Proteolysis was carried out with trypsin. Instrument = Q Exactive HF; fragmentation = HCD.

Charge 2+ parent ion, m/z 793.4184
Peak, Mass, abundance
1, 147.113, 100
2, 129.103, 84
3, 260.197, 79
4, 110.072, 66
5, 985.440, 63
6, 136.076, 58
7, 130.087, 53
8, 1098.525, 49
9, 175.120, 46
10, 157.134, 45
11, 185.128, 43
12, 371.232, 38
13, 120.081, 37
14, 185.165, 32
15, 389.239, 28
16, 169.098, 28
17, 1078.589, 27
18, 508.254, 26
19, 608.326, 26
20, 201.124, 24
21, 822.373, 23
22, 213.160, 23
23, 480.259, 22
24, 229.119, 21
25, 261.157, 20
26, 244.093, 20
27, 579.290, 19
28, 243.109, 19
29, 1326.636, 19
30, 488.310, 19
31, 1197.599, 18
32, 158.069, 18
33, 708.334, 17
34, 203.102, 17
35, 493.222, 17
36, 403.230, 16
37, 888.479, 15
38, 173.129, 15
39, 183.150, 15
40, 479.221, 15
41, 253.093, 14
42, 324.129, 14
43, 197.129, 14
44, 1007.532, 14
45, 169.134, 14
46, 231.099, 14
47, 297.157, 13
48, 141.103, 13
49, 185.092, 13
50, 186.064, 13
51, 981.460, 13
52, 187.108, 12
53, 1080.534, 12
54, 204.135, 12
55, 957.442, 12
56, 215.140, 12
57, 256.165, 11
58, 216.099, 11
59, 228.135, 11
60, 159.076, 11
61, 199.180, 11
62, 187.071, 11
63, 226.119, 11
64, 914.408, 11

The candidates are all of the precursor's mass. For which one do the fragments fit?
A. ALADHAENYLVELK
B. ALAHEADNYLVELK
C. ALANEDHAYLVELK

(A)

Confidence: almost certain
Peaks accounted for: 147.113 = y1; 129.103 = y1-H2O; 260.197 = y2; 110.072 = immonium H; 985.440 = b9; 136.076 = immonium Y; 130.087 = y1-NH3; 1098.525 = b10; 157.134 = a2; 185.128 = b2; 371.232 = y3-H2O; 185.165 = internal-LV-CO; 389.239 = y3; 1078.589 = y9; 508.254 = b5; 608.326 = y10(2+); 201.124 = internal-VE-CO; 822.373 = b8; 213.160 = internal-LV; 480.259 = a5; 229.119 = internal-VE; 244.093 = internal-EN; 579.290 = b6; 1326.636 = b12; 488.310 = y4; 1197.599 = b11; 708.334 = b7; 493.222 = b9(2+); 253.093 = internal-DH; 324.129 = internal-ADH; 1007.532 = y8; 957.442 = a9; 256.165 = b3; 216.099 = internal-EN-CO; 159.076 = internal-AD-CO; 187.071 = internal-AD